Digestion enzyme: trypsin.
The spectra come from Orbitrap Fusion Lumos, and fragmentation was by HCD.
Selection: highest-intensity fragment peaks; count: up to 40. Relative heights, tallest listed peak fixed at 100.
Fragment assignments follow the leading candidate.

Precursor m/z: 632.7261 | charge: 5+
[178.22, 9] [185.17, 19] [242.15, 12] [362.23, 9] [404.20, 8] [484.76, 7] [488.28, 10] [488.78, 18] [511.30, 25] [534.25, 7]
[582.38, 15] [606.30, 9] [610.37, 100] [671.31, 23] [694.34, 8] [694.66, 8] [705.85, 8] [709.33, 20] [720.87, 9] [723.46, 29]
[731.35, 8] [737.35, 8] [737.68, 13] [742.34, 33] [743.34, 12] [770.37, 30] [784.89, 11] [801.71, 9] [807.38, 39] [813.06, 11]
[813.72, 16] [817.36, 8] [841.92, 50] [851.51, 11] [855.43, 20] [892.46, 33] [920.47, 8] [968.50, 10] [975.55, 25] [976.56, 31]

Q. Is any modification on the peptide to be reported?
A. Yes, list carbamidomethylation on C11 and carbamidomethylation on C24.

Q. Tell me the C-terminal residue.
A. Arginine (R)

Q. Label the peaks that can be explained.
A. 534.25 = y4, 671.31 = y5 +H, 742.34 = y6 +A, 855.43 = y7 +I, 968.50 = y8 +L, 484.76 = y8^2+, 606.30 = y10^2+ +NE, 705.85 = y12^2+ +AQ, 892.46 = y15^2+ +PYL, 694.34 = y17^3+ +C[Carbamidomethyl]H, 737.35 = y18^3+ +E, 770.37 = y19^3+ +V, 813.06 = y20^3+ +Q, 511.30 = b5, 610.37 = b6 +V, 723.46 = b7 +L, 362.23 = b7^2+, 851.51 = b8 +Q, 582.38 = a6, 242.15 = internal LQ

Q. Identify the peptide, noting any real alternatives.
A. SVRPAVLQVEC[Carbamidomethyl]HPYLAQNELIAHC[Carbamidomethyl]QAR [99%]

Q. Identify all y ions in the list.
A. y4, y5, y6, y7, y8, y10, y12, y15, y17, y18, y19 and y20.